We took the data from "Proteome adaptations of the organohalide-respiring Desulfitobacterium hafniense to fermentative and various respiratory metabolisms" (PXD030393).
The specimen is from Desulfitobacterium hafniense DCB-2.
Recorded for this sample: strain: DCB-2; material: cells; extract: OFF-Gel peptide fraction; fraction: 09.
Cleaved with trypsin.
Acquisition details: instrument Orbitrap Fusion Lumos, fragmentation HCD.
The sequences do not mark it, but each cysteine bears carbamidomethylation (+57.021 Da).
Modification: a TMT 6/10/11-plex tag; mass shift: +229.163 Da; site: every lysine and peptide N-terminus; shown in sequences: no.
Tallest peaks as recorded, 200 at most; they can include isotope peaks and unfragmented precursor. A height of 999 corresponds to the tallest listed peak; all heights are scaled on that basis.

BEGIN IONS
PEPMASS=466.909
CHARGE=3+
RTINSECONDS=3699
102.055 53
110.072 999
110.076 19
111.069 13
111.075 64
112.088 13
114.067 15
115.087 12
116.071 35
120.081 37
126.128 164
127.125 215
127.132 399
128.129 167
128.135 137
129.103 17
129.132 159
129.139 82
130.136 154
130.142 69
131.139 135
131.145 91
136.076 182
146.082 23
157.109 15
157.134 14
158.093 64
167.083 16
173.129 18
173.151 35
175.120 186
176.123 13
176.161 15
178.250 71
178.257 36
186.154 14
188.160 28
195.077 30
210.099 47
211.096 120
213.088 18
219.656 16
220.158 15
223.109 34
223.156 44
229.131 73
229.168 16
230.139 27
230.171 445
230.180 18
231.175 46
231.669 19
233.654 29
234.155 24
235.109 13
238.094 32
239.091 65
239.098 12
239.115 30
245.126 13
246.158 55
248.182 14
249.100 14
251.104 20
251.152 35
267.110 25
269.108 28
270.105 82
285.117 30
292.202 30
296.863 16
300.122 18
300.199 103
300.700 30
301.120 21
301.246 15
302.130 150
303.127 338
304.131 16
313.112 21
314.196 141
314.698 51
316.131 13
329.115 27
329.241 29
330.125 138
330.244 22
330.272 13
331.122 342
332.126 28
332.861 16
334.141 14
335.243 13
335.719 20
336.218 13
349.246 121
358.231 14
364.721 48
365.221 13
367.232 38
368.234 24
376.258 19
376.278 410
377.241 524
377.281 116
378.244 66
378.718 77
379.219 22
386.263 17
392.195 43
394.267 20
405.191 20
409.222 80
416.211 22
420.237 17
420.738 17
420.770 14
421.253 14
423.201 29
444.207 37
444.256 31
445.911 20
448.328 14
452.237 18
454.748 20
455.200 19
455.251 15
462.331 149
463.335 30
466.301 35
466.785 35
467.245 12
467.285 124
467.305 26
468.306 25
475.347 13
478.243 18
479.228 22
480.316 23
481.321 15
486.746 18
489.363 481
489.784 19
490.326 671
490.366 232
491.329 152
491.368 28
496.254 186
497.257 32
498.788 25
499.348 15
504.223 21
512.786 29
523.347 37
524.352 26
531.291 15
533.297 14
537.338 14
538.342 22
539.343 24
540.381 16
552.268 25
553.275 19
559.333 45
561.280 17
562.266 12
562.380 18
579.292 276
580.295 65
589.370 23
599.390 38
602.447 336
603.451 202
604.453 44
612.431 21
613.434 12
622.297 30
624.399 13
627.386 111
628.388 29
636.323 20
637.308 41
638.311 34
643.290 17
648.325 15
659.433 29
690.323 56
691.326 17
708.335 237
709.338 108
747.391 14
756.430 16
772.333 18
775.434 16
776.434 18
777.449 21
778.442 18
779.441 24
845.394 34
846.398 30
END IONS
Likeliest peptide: FIHEM(ox)SYAR (99%)
Chemical formula: C60[13C]4H96N15[15N]O17S | Calculated monoisotopic mass: 1397.6965 Da | Share of listed intensity explained: 57% | Protein match: CRISPR-associated exonuclease Cas4 (Dhaf_3932, B8FSF9) | Protein positions: 44-52 | Measured neutral mass: 1397.705 Da | Residues whose order the peaks leave open: none
Peak labels: 102.055 is E immonium | 110.072 is H immonium | 111.075 is H immonium iso1 | 112.088 is R-NH3 immonium | 120.081 is F immonium | 126.128 is tag reporter | 127.125 is tag reporter | 127.132 is tag reporter | 128.129 is tag reporter | 128.135 is tag reporter | 129.132 is tag reporter | 129.139 is tag reporter | 130.136 is tag reporter | 130.142 is tag reporter | 131.139 is tag reporter | 131.145 is tag reporter | 136.076 is Y immonium | 157.109 is y1-H2O | 158.093 is y1-NH3 | 175.120 is y1 | 176.123 is y1 iso1 | 223.109 is int. SY-CO | 223.156 is int. IH-CO | 229.131 is y2-NH3 | 230.171 is intact tag | 231.175 is intact tag iso1 | 235.109 is int. YA | 239.115 is int. HE-CO | 246.158 is y2 | 249.100 is int. HE-H2O | 251.104 is int. SY | 251.152 is int. IH | 267.110 is int. HE | 314.196 is b3++ | 314.698 is b3++ iso1 | 349.246 is a1 | 377.241 is b1 | 378.244 is b1 iso1 | 378.718 is b4++ | 379.219 is b4++ iso1 | 392.195 is y3-NH3 | 409.222 is y3 | 423.201 is y7-CH4SO++ | 452.237 is b5++ | 455.200 is y7++ | 462.331 is a2 | 463.335 is a2 iso1 | 478.243 is y4-H2O | 479.228 is y4-NH3 | 486.746 is b6-H2O++ | 490.326 is b2 | 491.329 is b2 iso1 | 496.254 is y4 | 497.257 is y4 iso1 | 579.292 is y5-CH4SO | 580.295 is y5-CH4SO iso1 | 599.390 is a3 | 627.386 is b3 | 628.388 is b3 iso1 | 643.290 is y5 | 708.335 is y6-CH4SO | 709.338 is y6-CH4SO iso1 | 756.430 is b4 | 772.333 is y6 | 845.394 is y7-CH4SO | 846.398 is y7-CH4SO iso1